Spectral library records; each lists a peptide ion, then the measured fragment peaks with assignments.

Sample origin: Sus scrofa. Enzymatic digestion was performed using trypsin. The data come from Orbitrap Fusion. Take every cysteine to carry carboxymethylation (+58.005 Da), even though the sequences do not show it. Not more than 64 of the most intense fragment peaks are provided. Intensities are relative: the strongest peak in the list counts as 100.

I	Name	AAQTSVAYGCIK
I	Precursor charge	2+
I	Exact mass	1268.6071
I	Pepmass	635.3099
# Peak m/z | Abund | label
115.086 | 10 | a2
120.081 | 4 | 
121.066 | 3 | 
124.207 | 4 | 
129.102 | 9 | y1-H2O
130.086 | 5 | y1-NH3
133.337 | 4 | 
136.075 | 6 | Imm-Y
140.831 | 4 | 
143.081 | 9 | b2
147.112 | 13 | y1
157.133 | 7 | 
173.496 | 100 | 
173.506 | 13 | 
199.183 | 4 | 
200.103 | 9 | 
201.122 | 8 | 
213.085 | 6 | 
216.098 | 24 | 
230.115 | 7 | 
271.140 | 9 | b3
289.163 | 19 | 
329.183 | 40 | 
368.243 | 5 | 
414.206 | 16 | 
478.234 | 21 | y4
479.876 | 6 | 
540.281 | 9 | b6-H2O
546.268 | 10 | 
546.765 | 11 | 
555.270 | 25 | y10-H2O^2
571.322 | 9 | 
571.595 | 6 | 
574.707 | 7 | 
581.815 | 12 | 
582.800 | 10 | 
626.309 | 8 | parent-H2O^2
628.615 | 8 | 
641.297 | 28 | y5
642.290 | 6 | 
705.312 | 6 | 
712.333 | 39 | y6
750.426 | 10 | 
809.402 | 6 | 
811.400 | 20 | y7
827.403 | 46 | 
898.435 | 38 | y8
999.485 | 47 | y9
Reliability: firm

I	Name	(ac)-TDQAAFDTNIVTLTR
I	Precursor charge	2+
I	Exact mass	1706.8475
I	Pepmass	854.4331
# Peak m/z | Abund | label
147.114 | 4 | 
173.129 | 4 | 
175.120 | 15 | y1
200.141 | 18 | internal NI-CO
212.104 | 10 | 
226.083 | 5 | 
228.137 | 6 | internal NI
241.084 | 18 | b2-H2O
244.095 | 45 | internal DQ
258.147 | 5 | 
262.143 | 7 | 
276.121 | 18 | 
276.169 | 12 | y2
315.133 | 6 | internal DQA
316.132 | 12 | 
325.190 | 9 | 
334.144 | 9 | internal AFD
369.145 | 17 | b3-H2O
375.227 | 9 | 
387.155 | 49 | b3
389.253 | 12 | y3
440.182 | 8 | b4-H2O
441.169 | 7 | b4-NH3
458.194 | 97 | b4
463.204 | 29 | 
481.214 | 11 | 
490.305 | 36 | y4
509.276 | 8 | 
529.232 | 31 | b5
533.258 | 6 | 
589.375 | 26 | y5
594.303 | 5 | 
634.314 | 10 | 
676.305 | 7 | b6
702.460 | 7 | y6
804.415 | 21 | 
816.505 | 14 | y7
837.404 | 5 | 
917.553 | 41 | y8
932.479 | 19 | 
1014.566 | 6 | y9-H2O
1026.514 | 7 | 
1030.573 | 5 | 
1032.581 | 67 | y9
1043.514 | 5 | 
1061.526 | 13 | 
1068.516 | 5 | 
1119.515 | 13 | b10
1136.567 | 5 | 
1153.579 | 5 | 
1154.578 | 11 | 
1160.599 | 5 | 
1161.625 | 9 | 
1167.568 | 11 | 
1179.653 | 100 | y10
1232.675 | 6 | y11-H2O
1233.615 | 14 | 
1250.689 | 82 | y11
1283.634 | 13 | 
1321.729 | 31 | y12
1396.723 | 5 | 
1397.708 | 4 | 
1510.758 | 5 | 
1511.755 | 5 | 
Reliability: firm

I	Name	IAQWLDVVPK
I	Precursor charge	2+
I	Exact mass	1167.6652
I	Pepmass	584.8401
# Peak m/z | Abund | label
120.081 | 16 | 
129.103 | 24 | y1-H2O
130.087 | 8 | y1-NH3
136.076 | 27 | 
144.102 | 9 | 
147.114 | 16 | y1
155.082 | 8 | 
157.134 | 38 | a2
159.093 | 12 | Imm-W
173.459 | 25 | 
173.468 | 69 | 
175.120 | 8 | 
185.129 | 29 | b2
185.166 | 9 | 
187.109 | 8 | 
187.145 | 20 | 
197.130 | 8 | internal VP
199.182 | 31 | 
200.103 | 12 | internal AQ
201.125 | 18 | 
215.140 | 9 | 
226.156 | 12 | y2-H2O
227.176 | 16 | 
244.167 | 100 | y2
313.189 | 23 | b3
343.237 | 24 | y3
353.686 | 10 | 
359.206 | 21 | 
442.303 | 13 | y4
444.652 | 15 | 
473.285 | 8 | 
483.779 | 60 | y8-H2O^2
499.273 | 8 | b4
506.921 | 9 | 
514.569 | 8 | 
515.300 | 18 | 
519.573 | 8 | 
526.231 | 12 | 
555.385 | 10 | 
557.333 | 33 | y5
562.242 | 14 | 
602.331 | 43 | 
613.341 | 14 | 
624.317 | 8 | 
625.312 | 14 | 
632.289 | 15 | 
646.283 | 11 | 
646.785 | 12 | 
670.417 | 36 | y6
671.429 | 8 | 
713.366 | 15 | 
713.816 | 10 | 
714.324 | 15 | 
723.378 | 13 | 
730.394 | 20 | 
741.398 | 10 | 
781.493 | 18 | 
784.421 | 9 | 
856.500 | 68 | y7
908.476 | 8 | 
953.477 | 11 | 
967.518 | 11 | 
984.560 | 19 | y8
1055.596 | 20 | y9
Reliability: firm